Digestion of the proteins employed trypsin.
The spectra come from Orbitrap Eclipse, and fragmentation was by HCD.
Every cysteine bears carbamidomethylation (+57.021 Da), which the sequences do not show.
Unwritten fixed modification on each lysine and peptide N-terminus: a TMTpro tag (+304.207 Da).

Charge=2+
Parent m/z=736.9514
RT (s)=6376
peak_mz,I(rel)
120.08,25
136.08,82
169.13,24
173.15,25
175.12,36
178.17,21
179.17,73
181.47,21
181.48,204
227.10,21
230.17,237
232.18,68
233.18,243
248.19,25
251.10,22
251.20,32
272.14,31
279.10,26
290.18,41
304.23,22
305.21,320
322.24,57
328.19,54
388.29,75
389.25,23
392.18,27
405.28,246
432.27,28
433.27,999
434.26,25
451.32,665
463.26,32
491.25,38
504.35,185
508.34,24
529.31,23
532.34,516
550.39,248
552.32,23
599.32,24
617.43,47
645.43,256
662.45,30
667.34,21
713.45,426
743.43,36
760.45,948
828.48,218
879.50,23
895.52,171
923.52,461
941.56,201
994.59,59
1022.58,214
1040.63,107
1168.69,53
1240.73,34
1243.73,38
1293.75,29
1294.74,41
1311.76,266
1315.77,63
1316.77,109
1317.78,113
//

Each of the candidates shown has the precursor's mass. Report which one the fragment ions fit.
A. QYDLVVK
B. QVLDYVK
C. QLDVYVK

QVLDYVK, choice B. Matched b and y ions per candidate: 6 for A, 12 for B and 8 for C.

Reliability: 99%
Matched peaks: 451.32 y1 | 550.39 y2 | 713.45 y3 | 828.48 y4 | 941.56 y5 | 1040.63 y6 | 433.27 b1 | 532.34 b2 | 645.43 b3 | 760.45 b4 | 923.52 b5 | 1022.58 b6 | 743.43 b4-NH3 | 405.28 a1 | 504.35 a2 | 617.43 a3 | 895.52 a5 | 994.59 a6 | 251.10 internal DY-CO | 279.10 internal DY | 328.19 internal VLD | 392.18 internal LDY | 491.25 internal VLDY | 136.08 imm(Y) | 305.21 intact tag